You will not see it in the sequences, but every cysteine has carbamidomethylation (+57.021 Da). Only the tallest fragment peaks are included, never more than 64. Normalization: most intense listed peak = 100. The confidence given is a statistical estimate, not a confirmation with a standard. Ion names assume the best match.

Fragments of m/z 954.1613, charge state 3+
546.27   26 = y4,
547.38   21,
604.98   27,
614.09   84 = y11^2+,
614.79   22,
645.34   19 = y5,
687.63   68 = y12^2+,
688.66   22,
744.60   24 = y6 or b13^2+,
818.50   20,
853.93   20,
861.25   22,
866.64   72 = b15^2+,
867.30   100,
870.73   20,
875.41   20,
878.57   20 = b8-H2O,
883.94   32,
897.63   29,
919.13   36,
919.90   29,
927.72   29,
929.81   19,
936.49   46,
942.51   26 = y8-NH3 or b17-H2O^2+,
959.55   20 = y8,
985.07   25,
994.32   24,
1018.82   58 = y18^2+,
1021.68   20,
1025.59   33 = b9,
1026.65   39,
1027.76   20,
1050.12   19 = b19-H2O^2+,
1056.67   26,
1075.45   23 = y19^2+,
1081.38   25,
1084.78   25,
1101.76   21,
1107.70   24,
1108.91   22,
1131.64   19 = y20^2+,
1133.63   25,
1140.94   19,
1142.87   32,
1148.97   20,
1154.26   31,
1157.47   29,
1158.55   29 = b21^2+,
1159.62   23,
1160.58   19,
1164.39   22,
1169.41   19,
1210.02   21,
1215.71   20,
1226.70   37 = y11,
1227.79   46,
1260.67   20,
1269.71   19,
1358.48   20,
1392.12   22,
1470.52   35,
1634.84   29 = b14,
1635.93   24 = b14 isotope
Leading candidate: DLLEQLLAEMTTEFPGLSQVVIEER - 0.90
Elemental formula: C126H206N30O43S; Calculated monoisotopic mass: 2859.4576 Da; Precursor mass error: +1.6 ppm; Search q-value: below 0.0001; Stretches of unproven order: D1-Q5, A8-E9, M10-E13, G16-L17, S18-V20, I22-R25

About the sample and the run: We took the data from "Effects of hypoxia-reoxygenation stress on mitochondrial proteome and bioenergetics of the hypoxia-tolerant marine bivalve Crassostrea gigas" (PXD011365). The sample under study is from Magallana gigas. Experimental condition: material: gill mitochondria; extract: phosphoprotein-enriched mitochondrial proteins. Protein digestion was performed with trypsin. Expect fragment mass errors of up to 0.5 m/z.